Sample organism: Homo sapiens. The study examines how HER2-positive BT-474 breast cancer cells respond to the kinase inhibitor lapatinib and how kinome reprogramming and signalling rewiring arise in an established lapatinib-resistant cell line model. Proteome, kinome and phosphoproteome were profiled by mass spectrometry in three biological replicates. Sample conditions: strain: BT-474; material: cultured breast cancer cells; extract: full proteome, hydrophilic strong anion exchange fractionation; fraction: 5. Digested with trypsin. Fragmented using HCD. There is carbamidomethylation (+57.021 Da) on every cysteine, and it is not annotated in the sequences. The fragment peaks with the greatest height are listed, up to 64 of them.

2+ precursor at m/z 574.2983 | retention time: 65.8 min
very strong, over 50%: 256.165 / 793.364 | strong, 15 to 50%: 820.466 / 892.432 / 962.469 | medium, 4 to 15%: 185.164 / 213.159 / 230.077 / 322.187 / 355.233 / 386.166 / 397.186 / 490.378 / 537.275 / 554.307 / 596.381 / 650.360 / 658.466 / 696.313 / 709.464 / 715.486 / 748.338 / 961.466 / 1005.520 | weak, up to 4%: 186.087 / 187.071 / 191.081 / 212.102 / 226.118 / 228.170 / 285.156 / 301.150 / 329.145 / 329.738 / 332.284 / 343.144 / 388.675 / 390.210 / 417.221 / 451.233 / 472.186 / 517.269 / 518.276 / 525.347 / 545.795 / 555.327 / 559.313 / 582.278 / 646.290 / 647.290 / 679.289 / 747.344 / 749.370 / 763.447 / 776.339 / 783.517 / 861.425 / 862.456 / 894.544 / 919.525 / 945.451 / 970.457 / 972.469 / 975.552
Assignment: [Carbamyl]-VIVPNMEFR [99%]
Calculated monoisotopic mass: 1146.5856 Da
Explained intensity: 56%
Bonds covered: 6 of 8
Protein match: Exportin-2 (CSE1L, P55060)
Neutral mass: 1146.582 Da
Residues the ladder does not order: N5-M6, F8-R9
Ion assignments: IV-CO internal at 185.164; PN internal at 212.102; IV internal at 213.159; a2 at 228.170; b2 at 256.165; y2 at 322.187; PNM internal at 343.144; b3 at 355.233; y6-NH3²⁺ at 388.675; y6²⁺ at 397.186; y3 at 451.233; PNME internal at 472.186; y5-NH3 at 679.289; y5 at 696.313; y6-NH3 at 776.339; y6 at 793.364; y7 at 892.432; y8 at 1005.520